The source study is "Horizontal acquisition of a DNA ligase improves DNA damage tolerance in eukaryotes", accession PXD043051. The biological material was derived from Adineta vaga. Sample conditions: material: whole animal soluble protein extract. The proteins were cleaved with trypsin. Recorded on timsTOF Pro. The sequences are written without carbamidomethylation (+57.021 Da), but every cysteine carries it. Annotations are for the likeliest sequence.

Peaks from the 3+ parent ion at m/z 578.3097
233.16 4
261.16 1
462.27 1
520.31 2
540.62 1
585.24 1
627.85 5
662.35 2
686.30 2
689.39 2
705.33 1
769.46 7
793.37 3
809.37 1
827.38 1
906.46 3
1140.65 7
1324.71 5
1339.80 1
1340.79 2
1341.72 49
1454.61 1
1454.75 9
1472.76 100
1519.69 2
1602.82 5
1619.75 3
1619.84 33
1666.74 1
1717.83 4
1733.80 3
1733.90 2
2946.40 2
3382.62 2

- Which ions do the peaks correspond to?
  462.27 y(4) | 769.46 y(7) +PPL | 1140.65 y(10) +TNR | 627.85 y(11)^2+ +N | 1341.72 y(12) +S | 1472.76 y(13) +M | 1619.84 y(14) +F | 540.62 y(14)^3+ | 261.16 b(2) +LF | 1324.71 y(12)-NH3 | 662.35 y(12)-H2O^2+ | 1602.82 y(14)-NH3 | 1454.75 b(13)-NH3 | 233.16 a(2)

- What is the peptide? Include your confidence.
  LFMSNTNRPPLSLSR
Reliability: 99%